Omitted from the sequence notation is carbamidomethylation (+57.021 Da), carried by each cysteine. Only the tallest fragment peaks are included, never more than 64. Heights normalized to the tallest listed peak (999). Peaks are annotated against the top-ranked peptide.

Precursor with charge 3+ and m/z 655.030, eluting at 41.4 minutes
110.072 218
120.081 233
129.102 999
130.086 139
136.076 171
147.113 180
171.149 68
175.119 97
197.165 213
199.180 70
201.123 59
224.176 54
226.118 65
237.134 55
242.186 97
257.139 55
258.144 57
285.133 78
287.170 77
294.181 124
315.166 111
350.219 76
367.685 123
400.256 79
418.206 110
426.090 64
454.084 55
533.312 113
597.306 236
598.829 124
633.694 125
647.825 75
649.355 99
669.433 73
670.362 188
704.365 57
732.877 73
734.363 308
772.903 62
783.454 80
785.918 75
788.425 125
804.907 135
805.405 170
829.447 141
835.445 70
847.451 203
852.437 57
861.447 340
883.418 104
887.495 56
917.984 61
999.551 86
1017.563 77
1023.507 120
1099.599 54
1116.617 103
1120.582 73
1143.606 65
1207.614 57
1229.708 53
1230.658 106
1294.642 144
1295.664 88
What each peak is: [(147.113, "y1 +K"), (294.181, "y2 +F"), (597.306, "y5 +GM[Oxidation]V"), (734.363, "y6 +H"), (367.685, "y6(2+)"), (847.451, "y7 +L"), (1120.582, "y10 +SSV"), (1207.614, "y11 +S"), (1294.642, "y12 +S"), (647.825, "y12(2+)"), (704.365, "y13(2+) +I"), (732.877, "y14(2+) +G"), (804.907, "y16(2+) +GS"), (861.447, "y17(2+) +L"), (917.984, "y18(2+) +I"), (242.186, "b2 +KI"), (669.433, "b7"), (1017.563, "b11"), (1116.617, "b12 +V"), (1229.708, "b13 +L"), (785.918, "b16(2+) +HGM[Oxidation]"), (835.445, "b17(2+) +V"), (129.102, "y1-H2O"), (130.086, "y1-NH3"), (670.362, "y6-CH4SO"), (783.454, "y7-CH4SO"), (1143.606, "y11-CH4SO"), (772.903, "y16-CH4SO(2+)"), (829.447, "y17-CH4SO(2+)"), (852.437, "y17-H2O(2+)"), (224.176, "b2-H2O"), (999.551, "b11-H2O"), (1099.599, "b12-NH3"), (633.694, "p-CH4SO(3+)"), (649.355, "p-NH3(3+)"), (201.123, "int IS"), (258.144, "int LGS"), (315.166, "int LGSG"), (350.219, "int VLH"), (110.072, "immonium H"), (120.081, "immonium F"), (805.405, "y16(2+) 13C")]
Call: KILGSGISSSSVLHGM[Oxidation]VFK (99%)
Chemical formula: C87H147N23O26S; Calculated mass: 1962.0608 Da; Bonds covered: 15 of 18; Protein match: T-complex protein 1 subunit theta (CCT8, P50990); Location: 206-224; Species: Homo sapiens

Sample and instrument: Material from Homo sapiens was analysed. For these spectra the fragmentation method was HCD.